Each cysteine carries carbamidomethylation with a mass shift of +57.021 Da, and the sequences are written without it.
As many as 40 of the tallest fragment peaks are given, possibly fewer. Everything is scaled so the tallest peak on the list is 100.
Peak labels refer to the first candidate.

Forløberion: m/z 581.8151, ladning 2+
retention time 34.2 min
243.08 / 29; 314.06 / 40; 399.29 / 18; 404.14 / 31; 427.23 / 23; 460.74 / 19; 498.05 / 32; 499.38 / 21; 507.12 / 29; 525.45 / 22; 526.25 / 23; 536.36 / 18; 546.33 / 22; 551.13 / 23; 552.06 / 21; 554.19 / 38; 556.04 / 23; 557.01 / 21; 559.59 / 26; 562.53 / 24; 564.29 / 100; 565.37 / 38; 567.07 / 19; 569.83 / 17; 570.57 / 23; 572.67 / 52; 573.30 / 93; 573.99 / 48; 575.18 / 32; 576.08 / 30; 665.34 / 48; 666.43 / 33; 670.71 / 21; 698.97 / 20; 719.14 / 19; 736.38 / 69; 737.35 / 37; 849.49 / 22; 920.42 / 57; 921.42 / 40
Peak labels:
- 404.14: y_3 +TQR
- 551.13: y_4 +F
- 665.34: y_5 +N
- 736.38: y_6 +A
- 849.49: y_7 +L
- 920.42: y_8 +A
- 460.74: y_8++
- 525.45: y_9++ +E
- 243.08: b_2 +IE
- 314.06: b_3 +A
- 427.23: b_4 +L
- 399.29: a_4
- 572.67: p-H2O++
- 737.35: y_6 isotope
- 921.42: y_8 isotope
ID: IEALANFTQR
Estimated probability: 0.99
Formula: C51H83N15O16
Calculated mass: 1161.6142 Da
Precursor error: +1.2 ppm
Share of listed intensity explained: 40%
Cleavages seen: 7 of 9
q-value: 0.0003
Termini: one end was not made by the enzyme
Order taken from the database: T8-R10

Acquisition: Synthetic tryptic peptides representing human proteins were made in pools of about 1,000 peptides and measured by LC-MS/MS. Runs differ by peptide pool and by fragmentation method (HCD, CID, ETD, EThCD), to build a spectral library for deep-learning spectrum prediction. Recorded for this sample: run type: standard; material: synthetic tryptic peptide pool. Fragmentation by CID; spectra measured on Orbitrap Fusion ETD. Low-resolution MS/MS; allow 0.5 m/z on fragment masses. No biological sample was used; the peptides were synthesised.